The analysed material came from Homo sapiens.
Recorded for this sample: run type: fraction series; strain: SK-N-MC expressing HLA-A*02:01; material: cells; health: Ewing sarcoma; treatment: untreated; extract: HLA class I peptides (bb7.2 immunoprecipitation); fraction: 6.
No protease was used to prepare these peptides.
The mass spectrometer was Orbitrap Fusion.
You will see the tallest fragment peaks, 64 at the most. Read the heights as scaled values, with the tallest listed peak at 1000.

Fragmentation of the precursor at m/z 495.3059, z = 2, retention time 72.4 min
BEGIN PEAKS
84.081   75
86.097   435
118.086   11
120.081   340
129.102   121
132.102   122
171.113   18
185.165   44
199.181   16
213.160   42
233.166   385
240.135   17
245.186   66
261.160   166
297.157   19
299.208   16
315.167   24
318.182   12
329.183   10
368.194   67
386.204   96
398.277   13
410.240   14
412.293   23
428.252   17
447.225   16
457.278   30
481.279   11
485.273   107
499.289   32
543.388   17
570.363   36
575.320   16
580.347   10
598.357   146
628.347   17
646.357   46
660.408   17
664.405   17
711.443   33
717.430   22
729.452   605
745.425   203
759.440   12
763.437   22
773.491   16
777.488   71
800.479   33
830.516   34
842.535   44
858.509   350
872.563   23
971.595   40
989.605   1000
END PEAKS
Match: FIGEKAVLL
Est. probability: 99%
Modifications: none
Bond coverage: 8 of 8
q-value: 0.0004
Protein match: RNA-binding protein 34 (RBM34, P42696)
Organism: Homo sapiens
Stretches of unproven order: none
Matched peaks:
BEGIN PEAKS
84.081   75 <K-NH3 immonium>
86.097   435 <L/I immonium>
118.086   11 <?>
120.081   340 <F immonium>
129.102   121 <?>
132.102   122 <y1>
171.113   18 <internal IG>
185.165   44 <?>
199.181   16 <?>
213.160   42 <?>
233.166   385 <a2>
240.135   17 <?>
245.186   66 <y2>
261.160   166 <b2>
297.157   19 <?>
299.208   16 <internal KAV>
315.167   24 <b6-NH3++>
318.182   12 <b3>
329.183   10 <internal EKA>
368.194   67 <?>
386.204   96 <internal GEKA>
398.277   13 <?>
410.240   14 <?>
412.293   23 <internal KAVL>
428.252   17 <internal IGEK>
447.225   16 <b4>
457.278   30 <?>
481.279   11 <?>
485.273   107 <?>
499.289   32 <?>
543.388   17 <y5>
570.363   36 <?>
575.320   16 <b5>
580.347   10 <?>
598.357   146 <?>
628.347   17 <b6-H2O>
646.357   46 <b6>
660.408   17 <?>
664.405   17 <?>
711.443   33 <y7-H2O>
717.430   22 <a7>
729.452   605 <y7>
745.425   203 <b7>
759.440   12 <?>
763.437   22 <?>
773.491   16 <?>
777.488   71 <?>
800.479   33 <?>
830.516   34 <a8>
842.535   44 <y8>
858.509   350 <b8>
872.563   23 <?>
971.595   40 <?>
989.605   1000 <prec>
END PEAKS
Further peaks fit a co-eluting peptide: VLLGKVYVV [z=2] - y1 118.086, b2 213.160, y6 664.405, b7 773.491, y7 777.488, b8 872.563